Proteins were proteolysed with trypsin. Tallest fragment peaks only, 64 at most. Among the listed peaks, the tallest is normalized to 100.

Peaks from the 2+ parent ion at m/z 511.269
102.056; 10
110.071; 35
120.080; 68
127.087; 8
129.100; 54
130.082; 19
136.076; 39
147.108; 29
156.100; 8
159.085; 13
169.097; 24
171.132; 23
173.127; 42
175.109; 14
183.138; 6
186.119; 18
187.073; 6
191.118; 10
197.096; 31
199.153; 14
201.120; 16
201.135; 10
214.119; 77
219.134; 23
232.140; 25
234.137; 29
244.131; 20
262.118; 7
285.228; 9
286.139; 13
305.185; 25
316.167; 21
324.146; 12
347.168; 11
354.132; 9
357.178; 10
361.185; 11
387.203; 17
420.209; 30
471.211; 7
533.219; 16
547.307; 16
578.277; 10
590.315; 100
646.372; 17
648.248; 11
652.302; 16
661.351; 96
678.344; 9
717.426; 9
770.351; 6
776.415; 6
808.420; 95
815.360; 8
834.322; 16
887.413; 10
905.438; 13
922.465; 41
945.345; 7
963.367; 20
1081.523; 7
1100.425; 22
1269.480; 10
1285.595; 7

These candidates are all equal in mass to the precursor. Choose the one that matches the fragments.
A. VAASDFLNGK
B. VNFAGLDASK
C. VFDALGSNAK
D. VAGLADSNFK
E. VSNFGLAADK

B: VNFAGLDASK. b and y ions matched in the spectrum: 1 for A, 8 for B, 1 for C, 1 for D and 1 for E.

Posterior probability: 0.99
Marked peaks:
- imm(F), 120.080
- int DA, 187.073
- b2, 214.119
- int NF, 262.118
- int GLD, 286.139
- y3, 305.185
- int AGLD, 357.178
- b3, 361.185
- y4, 420.209
- y6, 590.315
- y7, 661.351
- y8, 808.420
- y9-NH3, 905.438
- y9, 922.465